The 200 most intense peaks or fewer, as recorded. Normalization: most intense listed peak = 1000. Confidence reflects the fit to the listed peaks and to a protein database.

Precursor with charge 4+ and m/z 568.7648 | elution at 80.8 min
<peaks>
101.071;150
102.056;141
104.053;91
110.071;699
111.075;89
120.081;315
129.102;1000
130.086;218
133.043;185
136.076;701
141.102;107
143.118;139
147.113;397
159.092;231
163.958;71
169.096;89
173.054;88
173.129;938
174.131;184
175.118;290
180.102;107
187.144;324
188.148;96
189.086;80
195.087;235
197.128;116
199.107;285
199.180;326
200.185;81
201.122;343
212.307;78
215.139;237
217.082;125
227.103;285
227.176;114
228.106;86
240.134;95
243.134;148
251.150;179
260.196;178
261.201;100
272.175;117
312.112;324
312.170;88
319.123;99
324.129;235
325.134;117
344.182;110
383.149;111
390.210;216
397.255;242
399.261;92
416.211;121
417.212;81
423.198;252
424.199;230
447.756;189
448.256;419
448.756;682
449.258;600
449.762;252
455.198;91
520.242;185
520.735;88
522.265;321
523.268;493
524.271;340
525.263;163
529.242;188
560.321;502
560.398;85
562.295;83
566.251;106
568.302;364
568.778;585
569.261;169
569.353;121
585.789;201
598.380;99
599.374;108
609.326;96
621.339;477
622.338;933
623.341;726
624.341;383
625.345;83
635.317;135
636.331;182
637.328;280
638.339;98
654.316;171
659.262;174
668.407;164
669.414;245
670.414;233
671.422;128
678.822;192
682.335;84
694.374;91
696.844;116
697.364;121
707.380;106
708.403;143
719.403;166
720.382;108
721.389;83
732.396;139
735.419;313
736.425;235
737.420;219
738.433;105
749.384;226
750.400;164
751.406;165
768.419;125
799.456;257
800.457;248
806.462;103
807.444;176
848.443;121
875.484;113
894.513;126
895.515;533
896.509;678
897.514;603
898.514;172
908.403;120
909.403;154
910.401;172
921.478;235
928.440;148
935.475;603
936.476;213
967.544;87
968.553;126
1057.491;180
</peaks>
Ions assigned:
175.118  y1 +R
390.210  y4 +GGT
560.321  y6 +GI
697.364  y7 +H
768.419  y8 +A
928.440  y9 +C(cam)
1057.491  y10 +E
529.242  y10^2+
585.789  y11^2+ +I
678.822  y12^2+ +W
654.316  y17^3+
312.112  b2 +C(pam)H
383.149  b3 +A
659.262  b5 +FE
750.400  y8-H2O
520.242  y10-H2O^2+
520.735  y10-NH3^2+
102.056  imm E
110.071  imm H
120.081  imm F
133.043  imm C(cam)
159.092  imm W
111.075  imm H isotope
Peptide matches: {"C(pam)HAFEKEWIEC(cam)AHGIGGTR": "75%", "something else": "25%"}

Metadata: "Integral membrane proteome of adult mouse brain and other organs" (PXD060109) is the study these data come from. Organism(s): Mus musculus. Recorded for this sample: genotype: wild type; material: intestine; extract: integral membrane fraction (carbonate-extracted); time: adult. The protease here was trypsin.